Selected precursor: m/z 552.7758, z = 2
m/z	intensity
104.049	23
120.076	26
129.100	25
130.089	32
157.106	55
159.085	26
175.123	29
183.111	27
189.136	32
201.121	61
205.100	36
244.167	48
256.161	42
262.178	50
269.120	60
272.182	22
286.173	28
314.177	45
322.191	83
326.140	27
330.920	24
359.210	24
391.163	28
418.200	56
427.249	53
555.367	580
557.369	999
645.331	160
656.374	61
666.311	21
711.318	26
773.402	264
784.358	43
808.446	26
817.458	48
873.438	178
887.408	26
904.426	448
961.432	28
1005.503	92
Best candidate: VTMQNLND[Methyl]R
Estimated confidence: 70%
Alternative assignments: VTMQNLNDR[Methyl] (20%)
Localization is not certain.
Measured neutral mass: 1103.537 Da
Explained peaks for the leading candidate:
104.049,Imm-M
157.106,y1-H2O+
183.111,b2-H2O+
201.121,b2+
418.200,y3+
645.331,y5+
773.402,y6+
784.358,b7-NH3+
887.408,y7-NH3+
904.426,y7+

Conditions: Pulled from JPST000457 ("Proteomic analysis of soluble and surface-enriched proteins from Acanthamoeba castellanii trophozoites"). Sample conditions: organism: Acanthamoeba castellanii; material: trophozoite cells; method: SDS-PAGE gel bands, nanoESI LC-MS/MS. The sample was digested using trypsin.